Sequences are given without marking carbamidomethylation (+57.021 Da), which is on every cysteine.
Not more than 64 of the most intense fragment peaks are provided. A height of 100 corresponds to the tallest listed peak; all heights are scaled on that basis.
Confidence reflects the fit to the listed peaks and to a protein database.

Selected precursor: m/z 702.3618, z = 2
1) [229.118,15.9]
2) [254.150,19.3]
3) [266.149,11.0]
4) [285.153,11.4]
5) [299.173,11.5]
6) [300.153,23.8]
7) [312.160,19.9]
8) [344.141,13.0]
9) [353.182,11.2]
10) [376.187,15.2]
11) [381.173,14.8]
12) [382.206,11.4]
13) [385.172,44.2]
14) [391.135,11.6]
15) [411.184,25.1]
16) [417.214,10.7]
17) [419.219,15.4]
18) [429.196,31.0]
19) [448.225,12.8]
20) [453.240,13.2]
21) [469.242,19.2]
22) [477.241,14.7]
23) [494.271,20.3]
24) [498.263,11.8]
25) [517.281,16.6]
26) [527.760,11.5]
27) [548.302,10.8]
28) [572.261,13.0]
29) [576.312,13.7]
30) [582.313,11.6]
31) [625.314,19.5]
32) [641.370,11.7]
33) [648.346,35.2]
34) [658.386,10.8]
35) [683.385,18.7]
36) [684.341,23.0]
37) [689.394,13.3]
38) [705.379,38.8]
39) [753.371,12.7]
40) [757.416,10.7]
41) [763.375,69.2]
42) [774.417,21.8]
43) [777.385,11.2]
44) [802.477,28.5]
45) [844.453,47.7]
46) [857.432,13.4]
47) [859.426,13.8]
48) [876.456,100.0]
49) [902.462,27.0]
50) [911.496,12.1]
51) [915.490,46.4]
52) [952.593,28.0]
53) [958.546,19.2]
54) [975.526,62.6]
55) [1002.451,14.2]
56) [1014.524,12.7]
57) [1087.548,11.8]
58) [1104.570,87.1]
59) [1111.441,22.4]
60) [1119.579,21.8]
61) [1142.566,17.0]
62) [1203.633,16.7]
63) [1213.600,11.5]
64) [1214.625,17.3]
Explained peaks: 648.35 is y5; 763.38 is y6 +D; 876.46 is y7 +L; 975.53 is y8 +V; 1104.57 is y9 +E; 1203.63 is y10 +V; 300.15 is b3 +EAV; 429.20 is b4 +E; 859.43 is y7-NH3; 1087.55 is y9-NH3; 411.18 is b4-H2O
Likeliest peptide: EAVEVLDQMITR
Estimated confidence: secure
Formula: C59H102N16O21S
Explained intensity: 34%
Observed mass: 1402.709 Da

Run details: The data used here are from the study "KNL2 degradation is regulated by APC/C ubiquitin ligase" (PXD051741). The sample analysed here came from Arabidopsis thaliana. Sample conditions: extract: IgG bead affinity purification, in-gel tryptic digest. Cleaved with trypsin. Recorded on maXis.